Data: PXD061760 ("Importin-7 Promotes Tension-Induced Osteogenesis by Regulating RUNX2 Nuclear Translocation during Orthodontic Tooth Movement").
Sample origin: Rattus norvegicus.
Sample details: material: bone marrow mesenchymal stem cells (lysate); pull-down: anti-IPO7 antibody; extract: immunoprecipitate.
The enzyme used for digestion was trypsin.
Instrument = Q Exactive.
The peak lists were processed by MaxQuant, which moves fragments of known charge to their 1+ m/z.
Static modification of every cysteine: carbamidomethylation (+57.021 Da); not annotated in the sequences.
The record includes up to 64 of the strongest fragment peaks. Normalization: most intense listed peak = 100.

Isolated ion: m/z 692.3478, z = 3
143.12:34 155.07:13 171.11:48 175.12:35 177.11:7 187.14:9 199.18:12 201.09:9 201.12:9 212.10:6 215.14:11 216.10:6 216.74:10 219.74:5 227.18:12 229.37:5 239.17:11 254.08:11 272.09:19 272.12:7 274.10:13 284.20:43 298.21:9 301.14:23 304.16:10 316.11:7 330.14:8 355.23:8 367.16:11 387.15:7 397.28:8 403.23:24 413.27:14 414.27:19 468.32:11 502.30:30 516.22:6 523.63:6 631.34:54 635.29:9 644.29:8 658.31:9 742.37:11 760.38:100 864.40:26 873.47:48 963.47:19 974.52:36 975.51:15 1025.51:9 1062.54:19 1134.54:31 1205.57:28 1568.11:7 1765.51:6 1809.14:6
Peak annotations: 143.12 is a2, 171.11 is b2, 175.12 is y1, 187.14 is int. TL-CO, 199.18 is int. LL-CO, 201.09 is int. AE, 215.14 is int. TL, 227.18 is int. LL, 272.12 is int. AEA, 274.10 is int. ASD, 284.20 is b3, 298.21 is int. LLA, 304.16 is y2, 316.11 is int. DAE, 397.28 is b4, 403.23 is y3, 468.32 is b5, 502.30 is y4, 631.34 is y5, 742.37 is y6-H2O, 760.38 is y6, 873.47 is y7, 974.52 is y8, 1134.54 is y9, 1205.57 is y10
Putative IDs:
1. AVLLASDAEACTLEEVVER	99%
Modifications: only the fixed ones; Theoretical neutral mass: 2074.0252 Da; Mass error: -1.8 ppm; Intensity explained: 65%; Backbone bonds with an ion: 14 of 18; Taxon: Rattus norvegicus; Residues whose order the peaks leave open: A1-V2, S6-E9